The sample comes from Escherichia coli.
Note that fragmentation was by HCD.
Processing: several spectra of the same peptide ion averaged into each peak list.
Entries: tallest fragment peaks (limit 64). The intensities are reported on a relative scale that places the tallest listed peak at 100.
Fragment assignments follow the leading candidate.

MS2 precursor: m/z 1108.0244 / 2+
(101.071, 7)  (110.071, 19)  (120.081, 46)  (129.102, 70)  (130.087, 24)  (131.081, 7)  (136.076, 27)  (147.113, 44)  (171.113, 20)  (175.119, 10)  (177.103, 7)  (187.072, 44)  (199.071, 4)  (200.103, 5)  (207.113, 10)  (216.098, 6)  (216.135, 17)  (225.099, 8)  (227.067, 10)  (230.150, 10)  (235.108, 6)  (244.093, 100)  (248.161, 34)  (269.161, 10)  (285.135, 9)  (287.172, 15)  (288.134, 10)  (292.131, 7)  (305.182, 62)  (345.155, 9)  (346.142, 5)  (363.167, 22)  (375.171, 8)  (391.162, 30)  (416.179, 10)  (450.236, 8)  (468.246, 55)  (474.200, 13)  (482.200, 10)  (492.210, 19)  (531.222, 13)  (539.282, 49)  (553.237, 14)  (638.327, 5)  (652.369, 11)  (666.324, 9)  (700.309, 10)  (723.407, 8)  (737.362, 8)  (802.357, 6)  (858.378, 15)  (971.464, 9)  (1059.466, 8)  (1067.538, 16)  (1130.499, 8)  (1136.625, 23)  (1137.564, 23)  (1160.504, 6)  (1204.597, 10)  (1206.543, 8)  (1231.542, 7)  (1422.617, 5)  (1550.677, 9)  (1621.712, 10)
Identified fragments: 101.071 is a_1, 110.071 is imm H, 120.081 is imm F, 129.102 is y_1-H2O, 130.087 is y_1-NH3, 136.076 is imm Y, 147.113 is y_1, 200.103 is internal QA, 207.113 is internal AY-CO, 216.098 is internal SQ, 225.099 is internal HS, 230.150 is y_2-H2O, 235.108 is internal AY, 248.161 is y_2, 285.135 is internal FH, 287.172 is y_3-H2O, 292.131 is internal AYG, 305.182 is y_3, 363.167 is internal GFTG, 416.179 is internal SEQA, 450.236 is y_4-H2O, 468.246 is y_4, 474.200 is b_5-NH3, 482.200 is internal HSEQ, 539.282 is y_5, 652.369 is y_6, 723.407 is y_7, 1067.538 is y_10, 1130.499 is b_11-H2O, 1204.597 is y_11
Candidates, best first:
1. QGFTGSQGTFHSEQAIAYGTK [probable]
Share of listed intensity explained: 56%
Species: Escherichia coli
Residues the ladder does not order: Q1-F10, S12-Q14